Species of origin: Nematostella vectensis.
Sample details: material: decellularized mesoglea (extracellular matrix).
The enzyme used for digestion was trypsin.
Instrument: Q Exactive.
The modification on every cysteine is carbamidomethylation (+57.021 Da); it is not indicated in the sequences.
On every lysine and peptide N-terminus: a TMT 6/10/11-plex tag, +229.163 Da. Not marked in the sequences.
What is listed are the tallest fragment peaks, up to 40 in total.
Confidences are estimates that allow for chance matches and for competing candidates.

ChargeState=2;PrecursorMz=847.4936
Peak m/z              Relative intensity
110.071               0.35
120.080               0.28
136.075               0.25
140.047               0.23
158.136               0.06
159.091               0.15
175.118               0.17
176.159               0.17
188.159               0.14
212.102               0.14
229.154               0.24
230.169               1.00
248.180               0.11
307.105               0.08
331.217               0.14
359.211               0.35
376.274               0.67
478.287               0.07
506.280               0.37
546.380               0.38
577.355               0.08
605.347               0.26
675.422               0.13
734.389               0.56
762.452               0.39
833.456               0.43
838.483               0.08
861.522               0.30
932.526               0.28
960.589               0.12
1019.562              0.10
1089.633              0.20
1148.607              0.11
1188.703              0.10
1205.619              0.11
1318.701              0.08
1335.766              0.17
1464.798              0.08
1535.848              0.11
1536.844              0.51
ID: EFVEVVSEGIK
Chance of being right: 99%
Mods: only the fixed ones
Molecular formula: C72[13C]8H130N14[15N]2O23
Theoretical neutral mass: 1692.9704 Da
Explained intensity: 71%
Protein match: Protein BRICK1 (NEMVEDRAFT_v1g187390, A7S9Z3)
Residues: 16-26
Order not shown by the fragments: none
Peak labels:
ion	m/z
y1+	376.274
y3+	546.380
y4+	675.422
y5+	762.452
y6+	861.522
y7+	960.589
y8+	1089.633
y9+	1188.703
y10+	1335.766
b1+	359.211
b2+	506.280
b3+	605.347
b4+	734.389
b5+	833.456
b6+	932.526
b7+	1019.562
b8+	1148.607
b9+	1205.619
b10+	1318.701
a1+	331.217
a2+	478.287
a3+	577.355
prec-H2O++	838.483
Imm-F	120.080
whole tag	230.169